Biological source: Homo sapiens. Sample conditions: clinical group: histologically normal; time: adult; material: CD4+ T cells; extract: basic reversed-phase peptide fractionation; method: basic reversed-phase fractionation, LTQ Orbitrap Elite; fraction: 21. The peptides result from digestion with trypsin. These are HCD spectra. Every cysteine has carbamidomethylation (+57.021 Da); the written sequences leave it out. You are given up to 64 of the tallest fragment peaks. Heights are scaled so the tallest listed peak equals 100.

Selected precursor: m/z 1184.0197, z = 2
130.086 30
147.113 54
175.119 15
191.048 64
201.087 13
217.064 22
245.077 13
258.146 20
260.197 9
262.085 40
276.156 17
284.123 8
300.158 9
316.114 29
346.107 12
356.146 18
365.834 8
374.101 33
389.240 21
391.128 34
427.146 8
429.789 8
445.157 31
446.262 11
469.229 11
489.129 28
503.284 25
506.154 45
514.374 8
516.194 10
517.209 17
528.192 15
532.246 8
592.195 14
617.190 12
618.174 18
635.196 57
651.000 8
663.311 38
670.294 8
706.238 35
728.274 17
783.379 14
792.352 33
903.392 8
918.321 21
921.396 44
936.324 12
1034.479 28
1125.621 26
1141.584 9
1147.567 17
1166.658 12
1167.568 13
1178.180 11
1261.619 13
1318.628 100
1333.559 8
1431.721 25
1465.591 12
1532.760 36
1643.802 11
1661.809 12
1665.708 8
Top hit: (carb)-M(ox)AEDEAETIGNLIEECGGLEK
Conf.: near certain
Modifications: carbamylation on the N-terminus and oxidation on M1; Molecular formula: C95H155N25O41S2; Calculated mass: 2366.0254 Da; Precursor error: -0.2 ppm; Matched intensity: 70%; Bond coverage: 20 of 20; Protein's organism: Homo sapiens; Stretches of unproven order: none
Matched peaks: {"y12": 1318.628, "b1": 191.048, "b5": 635.196, "y1": 147.113, "b4": 506.154, "y8": 921.396, "b2": 262.085, "y6": 663.311, "y14": 1532.760, "b6": 706.238, "b3": 391.128, "y7": 792.352, "int AEDE": 445.157, "y1-NH3": 130.086, "int AED": 316.114, "y9": 1034.479, "y5": 503.284, "y13": 1431.721, "y3": 389.240, "b8-H2O": 918.321, "y2-H2O": 258.146, "y2": 276.156, "y10": 1147.567, "y11": 1261.619, "int AE": 201.087, "int ED": 245.077, "b8": 936.324, "y15": 1661.809, "b5-H2O": 617.190, "y15-H2O": 1643.802, "y4": 446.262, "int GLE": 300.158, "b12": 1333.559, "y8-H2O": 903.392}